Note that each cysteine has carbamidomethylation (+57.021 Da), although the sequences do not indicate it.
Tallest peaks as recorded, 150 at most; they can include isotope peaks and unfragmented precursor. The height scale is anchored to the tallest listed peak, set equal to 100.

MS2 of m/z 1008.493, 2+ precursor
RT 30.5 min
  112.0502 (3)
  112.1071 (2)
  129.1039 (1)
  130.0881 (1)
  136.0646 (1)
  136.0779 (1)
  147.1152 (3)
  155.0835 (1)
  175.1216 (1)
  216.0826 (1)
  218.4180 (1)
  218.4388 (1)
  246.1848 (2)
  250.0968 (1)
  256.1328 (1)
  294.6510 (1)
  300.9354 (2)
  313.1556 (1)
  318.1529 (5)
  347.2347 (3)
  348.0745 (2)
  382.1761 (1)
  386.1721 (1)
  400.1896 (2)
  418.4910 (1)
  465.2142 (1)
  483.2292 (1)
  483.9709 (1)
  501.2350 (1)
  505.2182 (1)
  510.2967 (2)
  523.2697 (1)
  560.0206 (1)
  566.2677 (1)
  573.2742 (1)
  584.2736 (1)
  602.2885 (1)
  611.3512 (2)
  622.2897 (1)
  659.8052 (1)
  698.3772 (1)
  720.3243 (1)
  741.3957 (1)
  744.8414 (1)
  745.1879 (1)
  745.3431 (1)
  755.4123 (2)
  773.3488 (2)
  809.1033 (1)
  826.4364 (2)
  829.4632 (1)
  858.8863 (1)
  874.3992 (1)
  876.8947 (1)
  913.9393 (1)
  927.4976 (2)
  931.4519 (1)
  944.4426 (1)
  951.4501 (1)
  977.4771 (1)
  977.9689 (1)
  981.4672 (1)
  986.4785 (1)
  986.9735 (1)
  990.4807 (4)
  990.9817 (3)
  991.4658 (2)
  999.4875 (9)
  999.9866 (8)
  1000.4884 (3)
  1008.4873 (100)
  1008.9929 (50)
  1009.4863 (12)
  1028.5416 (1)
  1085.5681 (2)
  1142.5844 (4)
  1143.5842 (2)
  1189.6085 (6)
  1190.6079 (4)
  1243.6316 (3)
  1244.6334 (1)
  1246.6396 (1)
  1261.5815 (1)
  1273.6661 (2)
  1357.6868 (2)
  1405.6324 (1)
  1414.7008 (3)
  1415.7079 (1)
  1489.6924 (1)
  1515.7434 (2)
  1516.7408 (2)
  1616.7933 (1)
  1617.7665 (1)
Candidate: PGTGSTTGNTGGTTAGSTYTVK - 0.99
Formula: C82H134N24O35
Calculated mass: 2014.9443 Da
Bond coverage: 20 of 21
Source protein: Peptidoglycan hydrolase (RAK27_15350, A0AAW9KA68)
Organism: Carnobacterium maltaromaticum
Peak labels: 129.1039 y1-H2O, 130.0881 y1-NH3, 136.0779 Imm-Y, 147.1152 y1, 155.0835 b2, 246.1848 y2, 256.1328 b3, 313.1556 b4, 347.2347 y3, 382.1761 b5-H2O, 400.1896 b5, 483.2292 b6-H2O, 501.2350 b6, 510.2967 y4, 584.2736 b7-H2O, 602.2885 b7, 611.3512 y5, 698.3772 y6, 755.4123 y7, 773.3488 b9, 826.4364 y8, 874.3992 b10, 927.4976 y9, 931.4519 y20^2+, 951.4501 y21-NH3^2+, 999.4875 precursor-H2O^2+, 999.9866 precursor-H2O^2+ isotope, 1000.4884 precursor-H2O^2+ 2nd isotope, 1008.4873 precursor^2+, 1008.9929 precursor^2+ isotope, 1009.4863 precursor^2+ 2nd isotope, 1028.5416 y10, 1085.5681 y11, 1142.5844 y12, 1143.5842 y12 isotope, 1243.6316 y13, 1244.6334 y13 isotope, 1261.5815 b15, 1357.6868 y14, 1405.6324 b17, 1414.7008 y15, 1415.7079 y15 isotope, 1515.7434 y16, 1516.7408 y16 isotope, 1616.7933 y17

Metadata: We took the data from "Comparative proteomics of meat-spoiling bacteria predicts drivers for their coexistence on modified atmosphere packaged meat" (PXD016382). The sample: material: bacterial cells; medium: meat simulation medium; time: exponential growth phase. The digest was prepared with trypsin. The spectra come from Q Exactive HF-X, and fragmentation was by HCD.